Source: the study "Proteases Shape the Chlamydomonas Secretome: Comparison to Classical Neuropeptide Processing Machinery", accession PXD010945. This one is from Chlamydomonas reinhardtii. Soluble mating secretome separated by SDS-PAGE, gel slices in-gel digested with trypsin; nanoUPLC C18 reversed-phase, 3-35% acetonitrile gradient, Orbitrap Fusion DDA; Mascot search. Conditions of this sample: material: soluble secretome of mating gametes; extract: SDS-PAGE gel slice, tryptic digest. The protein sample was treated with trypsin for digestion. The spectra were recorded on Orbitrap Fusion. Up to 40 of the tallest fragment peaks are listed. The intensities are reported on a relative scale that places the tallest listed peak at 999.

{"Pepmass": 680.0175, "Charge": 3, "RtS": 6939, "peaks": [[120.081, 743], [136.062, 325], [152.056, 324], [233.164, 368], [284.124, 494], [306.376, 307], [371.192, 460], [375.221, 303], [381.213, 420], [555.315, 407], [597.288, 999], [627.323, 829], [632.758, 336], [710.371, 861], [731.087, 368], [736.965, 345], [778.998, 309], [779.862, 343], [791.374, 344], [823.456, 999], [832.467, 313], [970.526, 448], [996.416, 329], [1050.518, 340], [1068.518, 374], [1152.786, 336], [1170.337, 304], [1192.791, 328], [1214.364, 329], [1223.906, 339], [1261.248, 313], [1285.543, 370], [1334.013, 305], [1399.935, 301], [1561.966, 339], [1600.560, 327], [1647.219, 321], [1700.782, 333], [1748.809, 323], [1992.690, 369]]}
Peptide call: LEQALTEPGEFLLTDFSK
Probability correct: 0.90
Modifications: none
Chemical formula: C93H144N20O31
Calculated monoisotopic mass: 2037.0306 Da
Intensity explained: 44%
Bond coverage: 8 of 17
Protein's organism: Chlamydomonas reinhardtii
Order taken from the database: L1-Q3, A4-L5, T6-E7, P8-E10, T14-D15, F16-K18
Peak annotations:
y3	381.213
y5	597.288
y6	710.371
y7	823.456
y8	970.526
y11++	627.323
b3	371.192
b5	555.315
b10	1068.518
b10-H2O	1050.518
int EPG	284.124
F immonium	120.081